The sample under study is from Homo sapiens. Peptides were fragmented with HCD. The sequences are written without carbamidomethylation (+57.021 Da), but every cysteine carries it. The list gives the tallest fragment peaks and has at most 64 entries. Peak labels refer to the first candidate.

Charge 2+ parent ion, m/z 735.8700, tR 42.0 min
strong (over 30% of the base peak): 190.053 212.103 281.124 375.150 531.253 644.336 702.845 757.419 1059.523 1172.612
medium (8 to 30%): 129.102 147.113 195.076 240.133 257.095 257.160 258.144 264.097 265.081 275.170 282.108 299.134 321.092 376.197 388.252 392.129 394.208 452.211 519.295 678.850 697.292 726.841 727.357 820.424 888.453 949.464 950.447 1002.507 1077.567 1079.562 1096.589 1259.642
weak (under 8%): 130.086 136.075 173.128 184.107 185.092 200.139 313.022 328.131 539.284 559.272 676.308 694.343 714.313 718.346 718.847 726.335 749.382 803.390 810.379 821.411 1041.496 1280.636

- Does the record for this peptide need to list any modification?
  No, none to report.

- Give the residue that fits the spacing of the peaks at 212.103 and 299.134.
  The gap equals 87.031 and corresponds to serine (S), which has a residue mass of 87.032.

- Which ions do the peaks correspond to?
  184.107 a2+, 185.092 internal PS, 195.076 b2-NH3+, 212.103 b2+, 240.133 internal SLG-H2O, 258.144 internal SLG, 281.124 b3-H2O+, 282.108 b3-NH3+, 299.134 b3+, 375.150 y4+, 394.208 b4-H2O+, 452.211 b5-NH3+, 531.253 y5+, 644.336 y6+, 678.850 y13++, 697.292 b7-NH3+, 727.357 precursor-NH3++, 757.419 y7+, 810.379 b8-NH3+, 888.453 y8+, 1002.507 y9+, 1059.523 y10+, 1079.562 b10-NH3+, 1096.589 b10+, 1172.612 y11+, 1259.642 y12+

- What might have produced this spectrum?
  NPSLGNMILRPGSD (confidence 99%)